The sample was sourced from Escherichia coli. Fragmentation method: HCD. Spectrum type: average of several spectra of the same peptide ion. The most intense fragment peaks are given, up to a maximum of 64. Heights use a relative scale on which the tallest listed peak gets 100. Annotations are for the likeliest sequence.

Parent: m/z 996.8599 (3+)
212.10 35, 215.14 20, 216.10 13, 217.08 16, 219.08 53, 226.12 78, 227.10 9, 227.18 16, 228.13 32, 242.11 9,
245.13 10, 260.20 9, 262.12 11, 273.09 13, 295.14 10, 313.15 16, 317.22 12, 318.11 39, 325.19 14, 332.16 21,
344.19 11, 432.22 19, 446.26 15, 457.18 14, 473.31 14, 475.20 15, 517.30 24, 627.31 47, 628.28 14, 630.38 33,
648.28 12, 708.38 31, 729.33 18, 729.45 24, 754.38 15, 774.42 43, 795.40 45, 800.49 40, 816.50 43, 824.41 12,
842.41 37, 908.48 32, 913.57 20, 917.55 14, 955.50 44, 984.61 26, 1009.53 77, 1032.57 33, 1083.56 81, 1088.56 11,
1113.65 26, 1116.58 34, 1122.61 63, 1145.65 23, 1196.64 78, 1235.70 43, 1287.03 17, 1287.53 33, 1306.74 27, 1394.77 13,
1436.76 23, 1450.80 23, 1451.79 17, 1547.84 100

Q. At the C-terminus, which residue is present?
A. Lysine, written K.

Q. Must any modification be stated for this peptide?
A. Nope.

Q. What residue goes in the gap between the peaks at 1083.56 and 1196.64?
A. The gap is 113.08, which matches leucine or isoleucine (L/I), residue mass 113.08.

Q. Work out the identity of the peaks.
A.
y2 260.20
internal PFV 344.19
y4 473.31
b6 628.28
internal PQMYQ 648.28
b7 729.33
y7 816.50
b8-H2O 824.41
b8 842.41
y8 917.55
b9 955.50
y9 1032.57
b10 1083.56
y10 1145.65
b11 1196.64

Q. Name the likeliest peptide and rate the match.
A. AAGYHQTLLQIPQMYQLDTPFVNVIK (99%)

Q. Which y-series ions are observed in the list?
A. y2, y4, y7, y8, y9 and y10.

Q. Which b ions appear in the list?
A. b6, b7, b8, b9, b10 and b11.